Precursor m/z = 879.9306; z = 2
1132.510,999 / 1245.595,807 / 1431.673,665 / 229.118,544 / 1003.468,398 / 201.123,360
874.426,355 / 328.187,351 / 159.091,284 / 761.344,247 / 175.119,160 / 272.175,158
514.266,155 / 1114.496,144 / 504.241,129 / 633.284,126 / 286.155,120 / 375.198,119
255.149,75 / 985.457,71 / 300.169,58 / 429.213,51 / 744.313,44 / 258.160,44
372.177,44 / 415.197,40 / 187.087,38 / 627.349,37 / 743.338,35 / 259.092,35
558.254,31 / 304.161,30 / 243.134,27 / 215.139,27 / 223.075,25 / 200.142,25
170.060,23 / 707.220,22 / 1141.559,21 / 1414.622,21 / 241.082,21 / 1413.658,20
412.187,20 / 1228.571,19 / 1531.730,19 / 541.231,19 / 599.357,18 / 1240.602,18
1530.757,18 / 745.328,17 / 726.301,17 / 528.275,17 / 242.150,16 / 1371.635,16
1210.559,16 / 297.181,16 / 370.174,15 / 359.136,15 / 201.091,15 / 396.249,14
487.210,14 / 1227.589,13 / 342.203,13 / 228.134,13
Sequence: DLVWLEEIQEEAER 99%
Elemental formula: C77H119N19O28 | Precursor error: -0.3 ppm | Backbone bonds with an ion: 12 of 13 | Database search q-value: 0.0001 | Source protein: Inner centromere protein (INCENP, Q9NQS7) | Location: 30-43 | Order not fixed by the main ion series: D1-L2
Peak labels: [(159.091, "immonium W"), (175.119, "y1"), (201.123, "a2"), (215.139, "internal LE-CO"), (229.118, "b2"), (241.082, "internal EE-H2O"), (242.150, "internal IQ"), (243.134, "internal LE"), (258.160, "internal VW-CO"), (259.092, "internal EE"), (272.175, "internal WL-CO"), (286.155, "internal VW"), (300.169, "internal WL"), (304.161, "y2"), (328.187, "b3"), (372.177, "internal LEE"), (375.198, "y3"), (429.213, "internal WLE"), (487.210, "y4-NH3"), (504.241, "y4"), (514.266, "b4"), (558.254, "internal WLEE"), (599.357, "a5"), (627.349, "b5"), (633.284, "y5"), (743.338, "y6-H2O"), (744.313, "y6-NH3"), (761.344, "y6"), (874.426, "y7"), (985.457, "y8-H2O"), (1003.468, "y8"), (1114.496, "y9-H2O"), (1132.510, "y9"), (1227.589, "y10-H2O"), (1228.571, "y10-NH3"), (1245.595, "y10"), (1413.658, "y11-H2O"), (1431.673, "y11")]

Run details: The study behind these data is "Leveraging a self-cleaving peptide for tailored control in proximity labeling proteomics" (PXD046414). The analysed material came from Homo sapiens. Experimental condition: material: cells; extract: streptavidin pull-down of biotinylated proteins. Digestion of the proteins employed trypsin. Recorded on Q Exactive HF. Note that fragments of known charge are reported as if singly charged.